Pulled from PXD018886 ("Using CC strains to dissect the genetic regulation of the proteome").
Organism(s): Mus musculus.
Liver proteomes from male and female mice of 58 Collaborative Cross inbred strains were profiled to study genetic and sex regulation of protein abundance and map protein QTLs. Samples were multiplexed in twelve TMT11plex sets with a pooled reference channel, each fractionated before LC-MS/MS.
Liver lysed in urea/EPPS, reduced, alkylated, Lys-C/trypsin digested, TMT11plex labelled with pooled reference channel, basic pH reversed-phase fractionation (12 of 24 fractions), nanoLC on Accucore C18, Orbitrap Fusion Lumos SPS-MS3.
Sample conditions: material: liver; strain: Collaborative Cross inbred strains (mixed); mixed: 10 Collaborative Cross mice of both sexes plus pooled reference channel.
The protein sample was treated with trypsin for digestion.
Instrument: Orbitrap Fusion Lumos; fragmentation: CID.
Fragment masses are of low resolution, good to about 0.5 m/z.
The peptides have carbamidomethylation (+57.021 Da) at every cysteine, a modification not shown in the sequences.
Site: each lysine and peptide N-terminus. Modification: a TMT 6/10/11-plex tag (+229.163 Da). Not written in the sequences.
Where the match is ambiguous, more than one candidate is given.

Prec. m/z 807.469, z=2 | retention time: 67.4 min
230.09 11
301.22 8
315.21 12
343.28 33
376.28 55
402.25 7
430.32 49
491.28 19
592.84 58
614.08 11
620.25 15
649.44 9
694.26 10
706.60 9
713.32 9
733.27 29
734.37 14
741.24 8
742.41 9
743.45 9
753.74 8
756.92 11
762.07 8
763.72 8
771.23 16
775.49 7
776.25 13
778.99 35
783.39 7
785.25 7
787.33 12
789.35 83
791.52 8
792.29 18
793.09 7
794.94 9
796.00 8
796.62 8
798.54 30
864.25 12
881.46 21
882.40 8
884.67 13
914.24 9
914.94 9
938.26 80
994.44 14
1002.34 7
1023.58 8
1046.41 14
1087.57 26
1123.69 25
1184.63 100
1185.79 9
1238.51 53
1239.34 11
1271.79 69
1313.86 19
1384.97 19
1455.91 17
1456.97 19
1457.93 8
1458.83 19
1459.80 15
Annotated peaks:
m/z 376.28: y1
m/z 491.28: y2
m/z 620.25: y3
m/z 733.27: y4
m/z 1087.57: y7
m/z 1184.63: y8
m/z 592.84: y8++
m/z 1271.79: y9
m/z 343.28: b1
m/z 430.32: b2
m/z 881.46: b6
m/z 994.44: b7
m/z 1123.69: b8
m/z 1238.51: b9
m/z 787.33: y5-NH3
m/z 315.21: a1
m/z 402.25: a2
m/z 798.54: precursor-H2O++
m/z 734.37: y4 M+1
m/z 882.40: b6 M+1
m/z 1185.79: y8 M+1
m/z 1239.34: b9 M+1
Proposed peptides: {"ISPPWALEDK": 0.99}
Elemental formula: C70[13C]8H122N14[15N]2O20
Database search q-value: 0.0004
Precursor neutral mass: 1612.923 Da